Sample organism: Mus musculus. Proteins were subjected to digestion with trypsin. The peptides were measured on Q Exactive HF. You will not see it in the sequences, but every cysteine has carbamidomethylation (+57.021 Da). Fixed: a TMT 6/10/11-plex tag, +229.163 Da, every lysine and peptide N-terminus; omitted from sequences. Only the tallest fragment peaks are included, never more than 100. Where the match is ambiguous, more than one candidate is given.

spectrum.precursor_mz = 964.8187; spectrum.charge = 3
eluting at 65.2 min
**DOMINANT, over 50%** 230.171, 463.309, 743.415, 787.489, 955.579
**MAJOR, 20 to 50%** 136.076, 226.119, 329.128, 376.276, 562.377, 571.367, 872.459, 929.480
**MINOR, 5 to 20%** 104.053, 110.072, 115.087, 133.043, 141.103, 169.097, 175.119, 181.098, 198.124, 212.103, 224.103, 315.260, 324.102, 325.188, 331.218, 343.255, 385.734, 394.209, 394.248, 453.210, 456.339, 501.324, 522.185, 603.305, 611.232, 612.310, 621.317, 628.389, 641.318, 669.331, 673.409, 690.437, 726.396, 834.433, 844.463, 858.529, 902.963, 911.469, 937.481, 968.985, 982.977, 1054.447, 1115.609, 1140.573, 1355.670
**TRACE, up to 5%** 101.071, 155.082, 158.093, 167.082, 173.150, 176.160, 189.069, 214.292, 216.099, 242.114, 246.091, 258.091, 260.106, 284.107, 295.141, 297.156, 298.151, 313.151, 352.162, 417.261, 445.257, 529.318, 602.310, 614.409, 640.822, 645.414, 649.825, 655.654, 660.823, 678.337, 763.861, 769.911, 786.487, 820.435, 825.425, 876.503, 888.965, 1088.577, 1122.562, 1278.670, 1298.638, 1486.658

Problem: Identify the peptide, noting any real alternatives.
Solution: LLDGDEGPNTGGMGAYCPAPQVSK 0.99

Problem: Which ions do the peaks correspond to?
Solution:
ion	m/z
imm Q	101.071
imm M	104.053
imm C(cam)	133.043
imm Y	136.076
int PA-28	141.103
int GP	155.082
int PA	169.097
int GM	189.069
int PQ-28	198.124
int PN	212.103
int NT	216.099
int PQ	226.119
whole tag	230.171
int GGM	246.091
int CP	258.091
int MGA	260.106
int PNT-18	295.141
int APQ	297.156
int PNT	313.151
a1	315.260
int YC	324.102
int PQV	325.188
int CPA	329.128
b1	343.255
y1	376.276
y5-17^2	385.734
int PAPQ	394.209
y5^2	394.248
b2	456.339
y2	463.309
y3	562.377
b3	571.367
b4	628.389
y4-17	673.409
y4	690.437
b5	743.415
y5	787.489
a6	844.463
y6	858.529
b6	872.459
b7-18	911.469
b7	929.480
y7	955.579
y8	1115.609
b9-18	1122.562
b9	1140.573
y9	1278.670
b11	1298.638
b12	1355.670

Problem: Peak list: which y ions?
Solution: y1, y2, y3, y4, y5, y6, y7, y8 and y9.

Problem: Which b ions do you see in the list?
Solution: b1, b2, b3, b4, b5, b6, b7, b9, b11 and b12.

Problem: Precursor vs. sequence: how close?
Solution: Referenced to the computed m/z of 964.8139, the error is +5.0 ppm.